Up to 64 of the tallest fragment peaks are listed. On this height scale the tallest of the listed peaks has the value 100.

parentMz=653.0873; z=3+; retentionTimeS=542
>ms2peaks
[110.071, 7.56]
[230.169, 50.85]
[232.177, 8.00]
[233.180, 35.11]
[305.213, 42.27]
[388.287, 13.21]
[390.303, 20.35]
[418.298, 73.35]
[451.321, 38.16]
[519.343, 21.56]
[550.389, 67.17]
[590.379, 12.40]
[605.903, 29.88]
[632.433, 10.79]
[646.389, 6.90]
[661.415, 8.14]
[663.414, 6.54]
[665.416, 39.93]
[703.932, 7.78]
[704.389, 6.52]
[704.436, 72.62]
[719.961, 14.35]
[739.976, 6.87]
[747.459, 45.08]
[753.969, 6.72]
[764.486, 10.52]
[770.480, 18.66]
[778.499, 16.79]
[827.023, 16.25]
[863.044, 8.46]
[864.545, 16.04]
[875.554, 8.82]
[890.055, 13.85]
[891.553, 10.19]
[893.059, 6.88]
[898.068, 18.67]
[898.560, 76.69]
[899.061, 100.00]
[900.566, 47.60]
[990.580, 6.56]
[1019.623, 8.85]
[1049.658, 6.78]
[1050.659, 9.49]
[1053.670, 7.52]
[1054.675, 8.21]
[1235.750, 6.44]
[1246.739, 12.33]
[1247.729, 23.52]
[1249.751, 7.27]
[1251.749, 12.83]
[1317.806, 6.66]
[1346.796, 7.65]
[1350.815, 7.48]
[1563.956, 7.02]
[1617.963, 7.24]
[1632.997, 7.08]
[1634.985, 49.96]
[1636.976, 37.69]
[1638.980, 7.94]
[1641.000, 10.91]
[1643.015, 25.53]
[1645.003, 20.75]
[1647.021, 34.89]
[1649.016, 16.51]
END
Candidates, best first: {"(tmtpro)-LTLDK(tmtpro)LDVK(tmtpro)": 0.99}
PTMs: a TMTpro tag on the N-terminus, a TMTpro tag on K5 and a TMTpro tag on K9 | Theoretical neutral mass: 1956.2441 Da | Precursor mass error: -2.1 ppm | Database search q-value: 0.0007 | Protein: Phosphoglycerate kinase 1 (PGK1, P00558) | Residues: 7-15 | Species: Homo sapiens | Precursor neutral mass: 1956.240 Da | Stretches of unproven order: none
Peak annotations:
451.321 y1
550.389 y2
665.416 y3
778.499 y4
605.903 y5^2
663.414 y6^2
719.961 y7^2
770.480 y8^2
418.298 b1
519.343 b2
632.433 b3
747.459 b4
590.379 b5^2
704.436 b7^2
753.969 b8^2
390.303 a1
305.213 tag ion

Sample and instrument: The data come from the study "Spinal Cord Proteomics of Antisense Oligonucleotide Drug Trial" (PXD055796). The sample was prepared from Homo sapiens. Conditions of this sample: run type: fraction series; material: spinal cord tissue; extract: high-pH reversed-phase peptide fraction; fraction: 24. Protease for the digest: trypsin. Spectra were acquired by HCD fragmentation; the instrument was Orbitrap Astral.